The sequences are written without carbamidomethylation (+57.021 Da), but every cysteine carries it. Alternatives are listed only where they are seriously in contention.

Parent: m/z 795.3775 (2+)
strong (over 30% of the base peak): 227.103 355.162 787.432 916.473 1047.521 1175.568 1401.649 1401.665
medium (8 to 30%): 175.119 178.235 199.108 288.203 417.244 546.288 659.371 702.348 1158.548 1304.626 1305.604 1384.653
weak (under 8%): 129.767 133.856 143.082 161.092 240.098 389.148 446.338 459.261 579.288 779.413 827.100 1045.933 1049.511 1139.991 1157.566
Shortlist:
  STPEQMEQLEEIR [very strong]
Modified residues: none | Calculated monoisotopic mass: 1588.7403 Da | Error: +0.1 ppm | Intensity explained: 82% | Cleavages seen: 11 of 12 | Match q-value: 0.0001 | Measured neutral mass: 1588.740 Da | Stretches of unproven order: S1-T2
Assigned peaks: 175.119 is y1, 288.203 is y2, 417.244 is y3, 546.288 is y4, 659.371 is y5, 787.432 is y6, 916.473 is y7, 1047.521 is y8, 1175.568 is y9, 1304.626 is y10, 1401.665 is y11, 1157.566 is y9-H2O, 1158.548 is y9-NH3, 579.288 is y9-H2O 2+, 1384.653 is y11-NH3, 161.092 is a2, 199.108 is internal TP, 227.103 is internal PE, 355.162 is internal PEQ, 389.148 is internal EQM

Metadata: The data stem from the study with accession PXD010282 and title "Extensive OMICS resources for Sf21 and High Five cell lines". The study covers Spodoptera frugiperda and Trichoplusia ni. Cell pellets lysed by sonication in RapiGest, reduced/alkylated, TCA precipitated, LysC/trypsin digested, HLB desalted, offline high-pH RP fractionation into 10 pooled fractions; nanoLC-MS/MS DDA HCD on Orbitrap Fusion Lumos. Sample conditions: strain: High Five; material: cells; extract: tryptic peptides, high pH reversed-phase prefractionated; method: MaxQuant Andromeda peak list, HCD FTMS. Digestion protease: trypsin. Fragment peaks have been charge-reduced to 1+ wherever their charge could be determined.